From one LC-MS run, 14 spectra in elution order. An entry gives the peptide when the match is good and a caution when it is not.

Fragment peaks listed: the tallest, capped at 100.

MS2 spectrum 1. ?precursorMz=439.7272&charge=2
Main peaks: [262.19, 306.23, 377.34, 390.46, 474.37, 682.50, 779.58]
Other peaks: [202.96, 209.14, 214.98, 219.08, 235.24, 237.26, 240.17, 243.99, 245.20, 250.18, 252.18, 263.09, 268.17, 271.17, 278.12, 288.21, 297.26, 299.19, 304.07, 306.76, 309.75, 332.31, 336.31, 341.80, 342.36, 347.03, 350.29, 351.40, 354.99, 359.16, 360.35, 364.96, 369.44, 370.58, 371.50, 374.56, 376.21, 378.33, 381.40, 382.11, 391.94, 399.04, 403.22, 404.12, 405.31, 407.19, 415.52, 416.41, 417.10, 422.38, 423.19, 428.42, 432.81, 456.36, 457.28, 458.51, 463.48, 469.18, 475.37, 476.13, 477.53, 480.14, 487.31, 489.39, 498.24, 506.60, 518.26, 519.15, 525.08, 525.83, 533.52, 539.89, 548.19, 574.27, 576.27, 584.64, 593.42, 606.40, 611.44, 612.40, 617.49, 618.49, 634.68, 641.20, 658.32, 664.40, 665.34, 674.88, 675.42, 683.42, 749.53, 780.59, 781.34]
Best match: unidentified
Neutral mass: 877.440 Da

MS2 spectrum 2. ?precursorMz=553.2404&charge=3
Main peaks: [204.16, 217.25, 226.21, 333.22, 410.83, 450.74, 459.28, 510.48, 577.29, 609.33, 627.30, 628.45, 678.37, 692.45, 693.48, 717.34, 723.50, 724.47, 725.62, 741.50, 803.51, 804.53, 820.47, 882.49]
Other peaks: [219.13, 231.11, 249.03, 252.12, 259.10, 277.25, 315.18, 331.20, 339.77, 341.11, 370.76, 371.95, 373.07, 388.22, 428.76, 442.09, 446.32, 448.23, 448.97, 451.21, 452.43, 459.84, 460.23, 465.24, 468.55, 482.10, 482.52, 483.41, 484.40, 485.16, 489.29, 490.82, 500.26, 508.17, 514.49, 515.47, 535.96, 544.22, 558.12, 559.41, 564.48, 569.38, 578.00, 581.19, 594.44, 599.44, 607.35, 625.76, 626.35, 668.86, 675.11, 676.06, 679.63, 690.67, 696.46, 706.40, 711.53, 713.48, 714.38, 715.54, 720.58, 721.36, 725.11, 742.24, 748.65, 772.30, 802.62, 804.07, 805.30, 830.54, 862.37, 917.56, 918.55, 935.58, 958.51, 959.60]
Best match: EFNHVNPQDEDEGK [98%]
Formula: C69H100N20O28
Neutral mass: 1656.699 Da
Residues the ladder does not order: N3-V5, G13-K14
Interpreted peaks: 204.16 y2+, 333.22 y3+, 448.23 y4+, 577.29 y5+, 692.45 y6+, 820.47 y7+, 459.28 y8++, 510.48 y13+++, 277.25 b2+, 627.30 b5+, 741.50 b6+, 315.18 y3-H2O+, 259.10 b2-H2O+, 609.33 b5-H2O+, 410.83 y7++ or b7-H2O++, 693.48 y6+ isotope

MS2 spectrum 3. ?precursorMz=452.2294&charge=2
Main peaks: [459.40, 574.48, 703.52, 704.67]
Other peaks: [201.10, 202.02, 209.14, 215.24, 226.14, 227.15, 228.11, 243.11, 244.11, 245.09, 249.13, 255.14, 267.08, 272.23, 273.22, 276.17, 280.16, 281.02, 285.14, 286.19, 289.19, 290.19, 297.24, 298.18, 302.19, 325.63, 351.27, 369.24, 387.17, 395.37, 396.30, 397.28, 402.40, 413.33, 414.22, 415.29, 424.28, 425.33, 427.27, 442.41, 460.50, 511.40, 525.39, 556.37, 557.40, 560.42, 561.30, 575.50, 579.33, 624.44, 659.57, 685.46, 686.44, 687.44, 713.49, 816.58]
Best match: EAEEAARK [25%]; LESDGNLR [15%]; none of these [60%]
More than one peptide fits the precursor and some of the fragments.
Neutral mass: 902.444 Da
Interpreted peaks for the first candidate: 574.48 y5+, 703.52 y6+, 201.10 b2+, 459.40 b4+, 557.40 y5-NH3+, 685.46 y6-H2O+, 460.50 b4+ isotope, 575.50 y5+ isotope, 704.67 y6+ isotope

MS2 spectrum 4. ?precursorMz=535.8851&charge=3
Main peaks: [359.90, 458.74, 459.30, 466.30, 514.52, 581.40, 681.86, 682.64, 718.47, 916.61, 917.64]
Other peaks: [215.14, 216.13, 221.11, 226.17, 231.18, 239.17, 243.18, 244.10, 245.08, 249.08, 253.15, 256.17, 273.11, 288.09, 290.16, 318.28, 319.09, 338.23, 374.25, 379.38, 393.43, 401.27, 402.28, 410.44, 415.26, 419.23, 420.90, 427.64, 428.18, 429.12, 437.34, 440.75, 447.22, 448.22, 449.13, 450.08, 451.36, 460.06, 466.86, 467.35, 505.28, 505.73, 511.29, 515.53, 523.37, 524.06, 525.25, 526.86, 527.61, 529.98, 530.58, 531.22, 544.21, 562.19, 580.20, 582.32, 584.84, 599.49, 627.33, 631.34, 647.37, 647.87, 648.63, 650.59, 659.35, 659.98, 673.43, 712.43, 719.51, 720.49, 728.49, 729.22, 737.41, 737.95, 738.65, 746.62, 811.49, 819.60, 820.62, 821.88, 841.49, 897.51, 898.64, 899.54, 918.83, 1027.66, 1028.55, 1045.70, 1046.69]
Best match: not identified
Neutral mass: 1604.633 Da

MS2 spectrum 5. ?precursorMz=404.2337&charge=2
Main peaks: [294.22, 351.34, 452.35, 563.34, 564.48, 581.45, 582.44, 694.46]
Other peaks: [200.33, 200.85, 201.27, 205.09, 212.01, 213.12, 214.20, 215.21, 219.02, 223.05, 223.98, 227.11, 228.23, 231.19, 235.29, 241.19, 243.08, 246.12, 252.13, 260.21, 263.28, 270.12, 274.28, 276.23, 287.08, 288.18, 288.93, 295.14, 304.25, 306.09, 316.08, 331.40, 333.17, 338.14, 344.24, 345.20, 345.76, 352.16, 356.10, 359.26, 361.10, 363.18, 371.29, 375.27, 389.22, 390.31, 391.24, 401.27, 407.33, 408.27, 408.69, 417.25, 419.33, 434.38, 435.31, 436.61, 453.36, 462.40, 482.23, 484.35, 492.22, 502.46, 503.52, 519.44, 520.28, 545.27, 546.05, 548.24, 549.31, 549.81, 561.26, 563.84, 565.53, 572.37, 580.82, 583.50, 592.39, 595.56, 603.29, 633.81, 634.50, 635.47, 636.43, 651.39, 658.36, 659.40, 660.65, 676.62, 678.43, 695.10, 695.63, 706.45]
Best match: LIETGFK [80%]; none of these [20%]
Neutral mass: 806.453 Da
Interpreted peaks: 294.22 y2+, 351.34 y3+, 452.35 y4+, 581.45 y5+, 694.46 y6+, 227.11 b2+, 352.16 y3+ isotope, 453.36 y4+ isotope, 582.44 y5+ isotope

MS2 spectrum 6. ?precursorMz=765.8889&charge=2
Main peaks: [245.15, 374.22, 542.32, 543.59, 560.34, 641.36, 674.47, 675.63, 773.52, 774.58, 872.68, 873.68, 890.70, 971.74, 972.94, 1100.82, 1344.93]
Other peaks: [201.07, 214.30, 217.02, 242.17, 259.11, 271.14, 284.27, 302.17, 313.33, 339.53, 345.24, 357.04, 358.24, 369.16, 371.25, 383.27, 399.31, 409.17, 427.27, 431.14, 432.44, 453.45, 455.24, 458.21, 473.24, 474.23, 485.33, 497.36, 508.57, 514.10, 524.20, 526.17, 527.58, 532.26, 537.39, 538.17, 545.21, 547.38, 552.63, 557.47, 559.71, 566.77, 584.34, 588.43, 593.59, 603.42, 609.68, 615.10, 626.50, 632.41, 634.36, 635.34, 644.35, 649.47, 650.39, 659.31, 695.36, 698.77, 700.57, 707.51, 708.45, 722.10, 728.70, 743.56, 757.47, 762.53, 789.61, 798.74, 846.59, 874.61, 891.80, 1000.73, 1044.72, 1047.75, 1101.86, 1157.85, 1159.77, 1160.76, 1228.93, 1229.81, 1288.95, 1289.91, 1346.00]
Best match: SVDEEVVVAEEGIR [98%]
Formula: C64H107N17O26
Neutral mass: 1529.763 Da
Residues the ladder does not order: S1-V2, G12-R14
Interpreted peaks: 345.24 y3+, 603.42 y5+, 674.47 y6+, 773.52 y7+, 872.68 y8+, 971.74 y9+, 1100.82 y10+, 1344.93 y12+, 302.17 b3+, 431.14 b4+, 560.34 b5+, 659.31 b6+, 284.27 b3-H2O+, 542.32 b5-H2O+, 641.36 b6-H2O+, 532.26 a5+, 675.63 y6+ isotope, 774.58 y7+ isotope, 873.68 y8+ isotope, 1101.86 y10+ isotope, 1346.00 y12+ isotope

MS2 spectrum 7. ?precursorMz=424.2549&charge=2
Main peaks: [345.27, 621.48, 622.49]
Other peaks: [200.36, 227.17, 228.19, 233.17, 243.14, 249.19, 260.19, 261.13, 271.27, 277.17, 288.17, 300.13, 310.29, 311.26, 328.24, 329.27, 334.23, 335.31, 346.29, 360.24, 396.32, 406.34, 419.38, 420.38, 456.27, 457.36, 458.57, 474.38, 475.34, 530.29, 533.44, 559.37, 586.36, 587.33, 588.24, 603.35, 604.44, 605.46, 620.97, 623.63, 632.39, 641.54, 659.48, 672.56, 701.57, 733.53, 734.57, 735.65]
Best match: LIFEGLR [90%]
Formula: C40H66N10O10
Neutral mass: 846.495 Da
Residues the ladder does not order: G5-R7
Interpreted peaks: 345.27 y3+, 474.38 y4+, 621.48 y5+, 734.57 y6+, 227.17 b2+, 328.24 y3-NH3+, 456.27 y4-H2O+, 457.36 y4-NH3+, 604.44 y5-NH3+, 475.34 y4+ isotope, 605.46 y5-NH3+ isotope, 622.49 y5+ isotope, 735.65 y6+ isotope

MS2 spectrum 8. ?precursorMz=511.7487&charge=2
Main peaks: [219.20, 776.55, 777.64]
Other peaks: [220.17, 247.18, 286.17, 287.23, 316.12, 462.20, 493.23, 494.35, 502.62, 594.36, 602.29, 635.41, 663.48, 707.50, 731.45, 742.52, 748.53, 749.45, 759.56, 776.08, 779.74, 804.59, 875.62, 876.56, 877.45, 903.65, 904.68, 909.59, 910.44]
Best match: none found
Neutral mass: 1021.483 Da

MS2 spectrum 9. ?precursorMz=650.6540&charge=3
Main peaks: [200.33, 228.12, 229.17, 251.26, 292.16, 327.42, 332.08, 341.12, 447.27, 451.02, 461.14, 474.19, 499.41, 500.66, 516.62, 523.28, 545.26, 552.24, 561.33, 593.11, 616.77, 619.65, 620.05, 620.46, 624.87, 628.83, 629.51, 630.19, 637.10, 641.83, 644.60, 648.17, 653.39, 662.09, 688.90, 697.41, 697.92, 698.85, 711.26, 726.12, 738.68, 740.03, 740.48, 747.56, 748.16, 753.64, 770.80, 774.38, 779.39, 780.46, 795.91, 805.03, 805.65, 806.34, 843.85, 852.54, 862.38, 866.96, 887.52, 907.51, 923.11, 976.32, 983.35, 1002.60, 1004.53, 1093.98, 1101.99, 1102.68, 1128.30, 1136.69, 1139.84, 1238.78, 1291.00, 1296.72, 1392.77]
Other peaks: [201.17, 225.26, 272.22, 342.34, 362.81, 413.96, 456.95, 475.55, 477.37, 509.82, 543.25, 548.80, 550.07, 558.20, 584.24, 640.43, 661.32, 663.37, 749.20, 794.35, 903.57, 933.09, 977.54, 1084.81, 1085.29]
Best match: unassigned
Neutral mass: 1948.940 Da

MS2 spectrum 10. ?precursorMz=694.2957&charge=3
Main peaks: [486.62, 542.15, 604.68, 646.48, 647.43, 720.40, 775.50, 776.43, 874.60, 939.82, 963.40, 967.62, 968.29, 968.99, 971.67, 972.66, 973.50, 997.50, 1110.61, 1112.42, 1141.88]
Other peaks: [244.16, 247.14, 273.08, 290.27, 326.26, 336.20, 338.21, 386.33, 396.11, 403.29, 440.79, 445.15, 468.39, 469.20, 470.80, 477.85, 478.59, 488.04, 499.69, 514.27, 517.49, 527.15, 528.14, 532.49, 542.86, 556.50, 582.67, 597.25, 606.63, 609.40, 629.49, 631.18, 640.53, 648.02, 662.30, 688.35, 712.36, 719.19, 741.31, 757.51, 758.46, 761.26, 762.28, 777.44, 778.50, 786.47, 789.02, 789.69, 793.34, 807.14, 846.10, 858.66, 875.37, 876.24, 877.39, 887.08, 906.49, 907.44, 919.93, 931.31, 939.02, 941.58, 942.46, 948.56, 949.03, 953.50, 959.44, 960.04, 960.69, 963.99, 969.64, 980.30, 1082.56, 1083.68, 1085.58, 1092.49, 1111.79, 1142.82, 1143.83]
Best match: unassigned
Neutral mass: 2079.865 Da

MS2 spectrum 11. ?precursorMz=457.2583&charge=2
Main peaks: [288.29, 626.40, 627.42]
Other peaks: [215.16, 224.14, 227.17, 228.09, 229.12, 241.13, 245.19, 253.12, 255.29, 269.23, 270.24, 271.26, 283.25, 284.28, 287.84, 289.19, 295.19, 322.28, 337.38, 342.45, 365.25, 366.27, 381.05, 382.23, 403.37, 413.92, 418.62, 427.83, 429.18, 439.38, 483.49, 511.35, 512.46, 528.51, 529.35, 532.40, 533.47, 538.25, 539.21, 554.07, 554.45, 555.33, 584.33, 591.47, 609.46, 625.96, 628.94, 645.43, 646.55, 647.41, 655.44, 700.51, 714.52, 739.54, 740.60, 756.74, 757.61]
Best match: no reliable match
Neutral mass: 912.502 Da

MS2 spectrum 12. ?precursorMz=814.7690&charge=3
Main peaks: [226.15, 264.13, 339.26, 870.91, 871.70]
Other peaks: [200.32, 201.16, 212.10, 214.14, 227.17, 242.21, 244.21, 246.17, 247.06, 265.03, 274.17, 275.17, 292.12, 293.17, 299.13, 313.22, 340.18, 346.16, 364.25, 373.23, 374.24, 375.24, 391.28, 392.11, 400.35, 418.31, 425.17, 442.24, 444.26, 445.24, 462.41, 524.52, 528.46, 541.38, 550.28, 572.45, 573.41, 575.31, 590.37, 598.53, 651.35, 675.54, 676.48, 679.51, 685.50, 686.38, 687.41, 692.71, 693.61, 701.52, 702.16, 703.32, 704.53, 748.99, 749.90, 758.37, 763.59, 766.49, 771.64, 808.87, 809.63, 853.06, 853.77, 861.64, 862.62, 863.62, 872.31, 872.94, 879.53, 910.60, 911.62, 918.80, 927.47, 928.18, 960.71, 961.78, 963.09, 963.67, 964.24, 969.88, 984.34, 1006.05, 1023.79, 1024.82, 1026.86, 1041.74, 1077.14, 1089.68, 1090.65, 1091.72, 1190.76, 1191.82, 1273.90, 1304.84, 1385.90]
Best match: no reliable match
Neutral mass: 2441.285 Da

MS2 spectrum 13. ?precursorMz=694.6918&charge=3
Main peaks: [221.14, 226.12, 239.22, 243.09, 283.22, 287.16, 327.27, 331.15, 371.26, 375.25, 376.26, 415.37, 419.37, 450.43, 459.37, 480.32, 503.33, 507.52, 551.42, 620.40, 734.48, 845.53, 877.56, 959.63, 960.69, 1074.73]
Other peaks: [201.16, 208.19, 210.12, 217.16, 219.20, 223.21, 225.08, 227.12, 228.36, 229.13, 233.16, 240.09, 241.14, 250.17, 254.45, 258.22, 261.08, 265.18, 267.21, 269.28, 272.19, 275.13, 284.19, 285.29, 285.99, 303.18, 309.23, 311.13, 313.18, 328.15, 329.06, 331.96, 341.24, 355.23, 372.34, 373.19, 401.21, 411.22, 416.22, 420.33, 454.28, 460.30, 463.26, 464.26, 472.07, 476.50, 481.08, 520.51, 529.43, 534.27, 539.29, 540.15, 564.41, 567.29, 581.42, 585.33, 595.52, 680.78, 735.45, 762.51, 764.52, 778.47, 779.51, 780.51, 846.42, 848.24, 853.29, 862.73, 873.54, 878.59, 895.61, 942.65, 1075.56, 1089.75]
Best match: VEGLSVYFLDPQNGLFQR [95%]
Formula: C96H144N24O28
Neutral mass: 2081.054 Da
Residues the ladder does not order: V1-E2, G3-V6, Y7-F8, G14-L15, Q17-R18
Interpreted peaks: 303.18 y2+, 450.43 y3+, 620.40 y5+, 734.48 y6+, 862.73 y7+, 959.63 y8+, 480.32 y8++, 1074.73 y9+, 229.13 b2+, 585.33 b6+, 895.61 b8+, 942.65 y8-NH3+, 877.56 b8-H2O+, 201.16 a2+, 258.22 a3+, 735.45 y6+ isotope, 878.59 b8-H2O+ isotope, 960.69 y8+ isotope, 1075.56 y9+ isotope

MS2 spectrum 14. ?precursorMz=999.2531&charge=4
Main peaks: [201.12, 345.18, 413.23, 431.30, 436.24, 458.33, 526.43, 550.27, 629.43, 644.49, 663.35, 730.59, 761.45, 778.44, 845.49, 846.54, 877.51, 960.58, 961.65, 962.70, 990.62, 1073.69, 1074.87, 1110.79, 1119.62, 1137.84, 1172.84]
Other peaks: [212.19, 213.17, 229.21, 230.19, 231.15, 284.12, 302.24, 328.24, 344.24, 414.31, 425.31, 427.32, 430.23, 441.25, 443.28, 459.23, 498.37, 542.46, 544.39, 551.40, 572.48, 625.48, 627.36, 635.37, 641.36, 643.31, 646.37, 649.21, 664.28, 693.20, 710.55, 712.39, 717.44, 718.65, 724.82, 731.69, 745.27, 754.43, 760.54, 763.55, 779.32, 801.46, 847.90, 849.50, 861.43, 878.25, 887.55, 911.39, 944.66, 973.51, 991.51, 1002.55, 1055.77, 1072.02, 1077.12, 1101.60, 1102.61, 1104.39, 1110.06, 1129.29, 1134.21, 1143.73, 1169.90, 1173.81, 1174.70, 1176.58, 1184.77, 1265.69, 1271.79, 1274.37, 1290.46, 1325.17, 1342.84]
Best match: TVTEIVEDPLSEAFLAGSFKPGDTAFVVLDDTGNPSVR [99%]
Formula: C178H277N43O61
Neutral mass: 3992.983 Da
Residues the ladder does not order: T1-V2, E7-D8, P9-S11, E12-F26, P35-R38
Interpreted peaks: 458.33 y4+, 572.48 y5+, 629.43 y6+, 730.59 y7+, 845.49 y8+, 960.58 y9+, 1073.69 y10+, 1172.84 y11+, 1271.79 y12+, 201.12 b2+, 302.24 b3+, 431.30 b4+, 544.39 b5+, 643.31 b6+, 887.55 b8+, 1184.77 b11+, 526.43 b5-H2O+, 625.48 b6-H2O+, 459.23 y4+ isotope, 731.69 y7+ isotope, 846.54 y8+ isotope, 961.65 y9+ isotope, 1173.81 y11+ isotope

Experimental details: The sample was obtained from Arabidopsis thaliana. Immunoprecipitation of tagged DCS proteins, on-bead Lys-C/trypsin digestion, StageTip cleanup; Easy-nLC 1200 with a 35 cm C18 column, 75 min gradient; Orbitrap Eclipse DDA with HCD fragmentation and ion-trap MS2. Conditions of this sample: genotype: DCS4 overexpression (Flag tag); treatment: immunoprecipitation bait DCS4 (Flag tag). The protease here was trypsin. Precursor fragmentation: HCD. Fragment tolerance: 0.5 m/z.